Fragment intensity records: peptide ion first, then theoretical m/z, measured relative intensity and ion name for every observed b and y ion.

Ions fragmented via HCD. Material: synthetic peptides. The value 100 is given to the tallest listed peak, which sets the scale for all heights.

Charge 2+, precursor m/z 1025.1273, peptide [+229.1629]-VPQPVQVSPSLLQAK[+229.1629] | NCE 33
[329.239, 100] (b1); [376.276, 21] (y1); [426.291, 4] (b2); [447.313, 18] (y2); [554.350, 29] (b3);
[575.371, 18] (y3); [650.395, 2] (y10^2+); [688.456, 13] (y4); [748.456, 11] (y12^2+); [750.471, 10] (b5);
[801.540, 5] (y5); [861.012, 28] (y14^2+); [878.530, 10] (b6); [977.598, 11] (b7); [985.624, 71] (y7);
[1064.630, 10] (b8); [1072.656, 35] (y8); [1171.725, 17] (y9); [1248.715, 2] (b10); [1299.783, 12] (y10);
[1398.852, 3] (y11); [1474.883, 2] (b12); [1495.905, 29] (y12); [1721.016, 21] (y14)

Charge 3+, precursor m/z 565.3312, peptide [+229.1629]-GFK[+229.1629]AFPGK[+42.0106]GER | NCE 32
[175.119, 43] (y1); [287.192, 5] (b1); [343.185, 8] (y6^2+); [361.183, 5] (y3); [396.263, 12] (b3^2+);
[431.781, 31] (b4^2+); [505.315, 100] (b5^2+); [582.352, 12] (b7^2+); [588.310, 3] (y5); [630.867, 8] (y9^2+);
[667.405, 31] (b8^2+); [685.363, 54] (y6); [695.916, 22] (b9^2+); [704.401, 6] (y10^2+); [760.437, 52] (b10^2+);
[832.431, 7] (y7); [903.468, 8] (y8); [1009.624, 5] (b5)

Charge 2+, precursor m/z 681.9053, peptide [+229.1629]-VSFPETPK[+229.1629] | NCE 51
[329.239, 100] (b1); [376.276, 45] (y1); [416.271, 95] (b2); [473.328, 76] (y2); [563.339, 23] (b3);
[574.376, 6] (y3); [660.392, 1] (b4); [703.419, 2] (y4); [789.434, 5] (b5); [800.472, 5] (y5)

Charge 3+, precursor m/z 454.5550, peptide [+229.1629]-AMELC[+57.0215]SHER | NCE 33
[175.119, 16] (y1); [221.114, 9] (y3^2+); [264.630, 7] (y4^2+); [301.207, 15] (b1); [304.162, 13] (y2);
[344.645, 9] (y5^2+); [401.187, 2] (y6^2+); [432.248, 36] (b2); [441.220, 20] (y3); [528.253, 53] (y4);
[561.290, 100] (b3); [674.374, 27] (b4); [688.283, 47] (y5); [801.367, 7] (y6); [834.405, 4] (b5);
[921.437, 2] (b6); [930.410, 2] (y7)

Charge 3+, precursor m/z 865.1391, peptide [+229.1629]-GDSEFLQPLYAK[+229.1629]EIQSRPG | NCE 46
[173.092, 18] (y2); [287.192, 6] (b1); [329.193, 5] (y3); [402.219, 36] (b2); [416.225, 6] (y4);
[489.251, 19] (b3); [544.284, 5] (y5); [607.856, 2] (y9^2+); [618.293, 100] (b4); [657.368, 12] (y6);
[765.362, 73] (b5); [786.410, 4] (y7); [794.456, 3] (y12^2+); [878.446, 22] (b6); [1006.504, 15] (b7);
[1025.567, 1] (b14^2+); [1143.668, 3] (y8); [1214.705, 5] (y9); [1216.641, 2] (b9); [1377.769, 4] (y10);
[1490.853, 2] (y11); [1587.906, 6] (y12)

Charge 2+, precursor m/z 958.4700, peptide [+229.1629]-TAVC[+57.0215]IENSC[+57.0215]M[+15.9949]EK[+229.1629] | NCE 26
[331.218, 42] (b1); [376.276, 64] (y1); [402.255, 48] (b2); [501.323, 100] (b3); [505.318, 11] (y2);
[652.354, 8] (y3); [661.354, 38] (b4); [774.438, 45] (b5); [812.384, 20] (y4); [899.416, 20] (y5);
[903.481, 52] (b6); [1013.459, 41] (y6); [1017.524, 26] (b7); [1104.556, 14] (b8); [1142.502, 49] (y7);
[1255.586, 24] (y8); [1415.617, 54] (y9); [1514.685, 20] (y10); [1540.664, 21] (b11); [1585.722, 20] (y11)

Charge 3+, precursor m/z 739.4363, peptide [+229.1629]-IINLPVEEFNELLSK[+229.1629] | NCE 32
[376.276, 47] (y1); [456.338, 5] (b2); [463.308, 100] (y2); [570.381, 16] (b3); [576.392, 71] (y3);
[683.465, 79] (b4); [689.476, 37] (y4); [818.518, 12] (y5); [879.586, 33] (b6); [932.561, 14] (y6);
[1008.629, 22] (b7); [1137.672, 39] (b8); [1284.740, 14] (b9)

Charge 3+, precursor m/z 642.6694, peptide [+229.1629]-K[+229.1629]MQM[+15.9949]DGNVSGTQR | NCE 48
[175.119, 100] (y1); [294.218, 39] (b1^2+); [303.178, 19] (y2); [359.738, 25] (b2^2+); [404.225, 9] (y3);
[423.767, 40] (b3^2+); [461.247, 25] (y4); [548.279, 34] (y5); [554.798, 4] (b5^2+); [587.428, 16] (b1);
[640.331, 7] (b7^2+); [647.347, 19] (y6); [718.469, 4] (b2); [761.390, 5] (y7); [818.411, 82] (y8);
[846.527, 6] (b3); [933.438, 14] (y9)

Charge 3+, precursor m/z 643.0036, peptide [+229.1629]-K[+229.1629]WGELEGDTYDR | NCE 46
[175.119, 100] (y1); [290.146, 9] (y2); [294.218, 8] (b1^2+); [387.257, 4] (b2^2+); [415.768, 10] (b3^2+);
[453.209, 9] (y3); [480.289, 36] (b4^2+); [536.831, 7] (b5^2+); [554.257, 48] (y4); [587.428, 7] (b1);
[601.353, 7] (b6^2+); [629.863, 4] (b7^2+); [687.377, 17] (b8^2+); [726.305, 13] (y6); [830.529, 3] (b3);
[855.348, 4] (y7); [959.571, 3] (b4); [968.432, 5] (y8); [1154.496, 4] (y10); [1340.575, 4] (y11)

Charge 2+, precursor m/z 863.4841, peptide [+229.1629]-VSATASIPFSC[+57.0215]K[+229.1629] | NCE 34
[329.239, 27] (b1); [376.276, 23] (y1); [416.271, 13] (b2); [487.308, 23] (b3); [536.306, 9] (y2);
[588.355, 15] (b4); [623.338, 13] (y3); [659.393, 17] (b5); [746.425, 37] (b6); [770.407, 3] (y4);
[859.509, 28] (b7); [867.460, 100] (y5); [980.544, 6] (y6); [1067.576, 9] (y7); [1103.630, 3] (b9);
[1138.613, 7] (y8); [1239.661, 8] (y9); [1310.698, 4] (y10); [1397.730, 10] (y11)

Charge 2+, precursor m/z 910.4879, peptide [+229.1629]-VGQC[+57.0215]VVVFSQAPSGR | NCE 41
[175.119, 57] (y1); [232.140, 16] (y2); [319.172, 4] (y3); [329.239, 78] (b1); [386.260, 47] (b2);
[416.225, 74] (y4); [487.262, 38] (y5); [514.319, 59] (b3); [615.321, 16] (y6); [674.349, 100] (b4);
[702.353, 26] (y7); [773.418, 96] (b5); [849.421, 26] (y8); [872.486, 92] (b6); [948.490, 24] (y9);
[971.555, 42] (b7); [1047.558, 22] (y10); [1118.623, 12] (b8); [1146.627, 14] (y11); [1205.655, 6] (b9);
[1306.657, 11] (y12); [1333.714, 3] (b10); [1404.751, 2] (b11); [1434.716, 4] (y13); [1491.737, 21] (y14);
[1645.857, 5] (b14)

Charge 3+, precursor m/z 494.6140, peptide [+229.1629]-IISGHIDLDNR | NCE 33
[175.119, 9] (y1); [289.162, 64] (y2); [343.254, 12] (b1); [369.229, 47] (b5^2+); [404.189, 5] (y3);
[425.771, 4] (b6^2+); [441.725, 8] (y7^2+); [456.338, 11] (b2); [483.285, 35] (b7^2+); [517.273, 30] (y4);
[539.827, 2] (b8^2+); [543.370, 16] (b3); [570.294, 1] (y10^2+); [597.340, 15] (b9^2+); [600.392, 100] (b4);
[632.300, 69] (y5); [654.361, 2] (b10^2+); [737.451, 20] (b5); [745.384, 40] (y6); [1026.496, 2] (y9)